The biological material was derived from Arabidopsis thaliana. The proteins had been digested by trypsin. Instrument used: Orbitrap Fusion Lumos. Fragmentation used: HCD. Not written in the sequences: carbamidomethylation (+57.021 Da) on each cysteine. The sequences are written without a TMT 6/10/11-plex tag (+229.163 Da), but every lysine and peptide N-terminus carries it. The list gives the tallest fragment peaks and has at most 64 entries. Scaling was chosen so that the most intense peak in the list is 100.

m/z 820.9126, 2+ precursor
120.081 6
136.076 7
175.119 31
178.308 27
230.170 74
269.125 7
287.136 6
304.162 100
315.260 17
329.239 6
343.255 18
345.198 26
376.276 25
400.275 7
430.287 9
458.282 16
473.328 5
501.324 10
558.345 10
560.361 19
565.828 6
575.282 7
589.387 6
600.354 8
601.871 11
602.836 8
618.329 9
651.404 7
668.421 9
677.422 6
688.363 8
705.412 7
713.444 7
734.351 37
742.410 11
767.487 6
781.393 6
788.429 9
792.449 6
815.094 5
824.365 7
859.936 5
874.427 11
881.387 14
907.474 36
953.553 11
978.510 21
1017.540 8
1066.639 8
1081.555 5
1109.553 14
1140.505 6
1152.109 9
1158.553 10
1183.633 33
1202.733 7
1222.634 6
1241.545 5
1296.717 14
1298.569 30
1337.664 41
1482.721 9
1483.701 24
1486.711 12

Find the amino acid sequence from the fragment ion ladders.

The precursor, m/z 820.9126 with charge state 2+, has neutral mass 1639.811 Da.

The y ladder begins at 19.018 (water plus a proton) and is read from the C-terminus:
y1 175.119: +156.101 = R
y2 304.162: +129.043 = E
y ion 734.351: +430.189 = a gap of unknown composition
y ion 1140.505: +406.154 = a gap of unknown composition
y ion 1241.545: +101.040 = T
y ion 1298.569: +57.024 = G
Between the last y ion and the whole peptide (MH+): 342.25 = L/I with the terminal +229.16

b series, read from the N-terminus, starting from a proton (1.007):
b1 343.255: +342.248 = L/I with the terminal +229.16
b2 400.275: +57.020 = G
b3 501.324: +101.049 = T
b4 558.345: +57.021 = G
b5 705.412: +147.067 = F
b6 792.449: +87.037 = S
b7 907.474: +115.025 = D
b8 978.510: +71.036 = A
b9 1109.553: +131.043 = M
b10 1222.634: +113.081 = L/I
b11 1337.664: +115.030 = D
Beyond the last b ion, up to the whole peptide (MH+, less water): 285.14 = possibly E + R, or V + W

Sequence matched: IGTGFSDAMLDER (theoretical mass 1639.808 Da). The mass differences alone cannot distinguish L from I.

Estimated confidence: 99%
Labelled peaks:
- 175.119: y1
- 304.162: y2
- 734.351: y6
- 1140.505: y10
- 1241.545: y11
- 1298.569: y12
- 343.255: b1
- 400.275: b2
- 501.324: b3
- 558.345: b4
- 705.412: b5
- 792.449: b6
- 907.474: b7
- 978.510: b8
- 1109.553: b9
- 1222.634: b10
- 1337.664: b11
- 287.136: y2-NH3
- 315.260: a1
- 473.328: a3
- 677.422: a5
- 1081.555: a9
- 120.081: immonium F
- 230.170: cleaved tag
Likely co-fragmented peptide: DLPLVGEIPSSER (2+, m/z 820.96): b2 458.282, y5 575.282, b4 668.421, y6 688.363, b5 767.487, y8 874.427, b7 953.553, b8 1066.639, y11 1183.633, y12 1296.717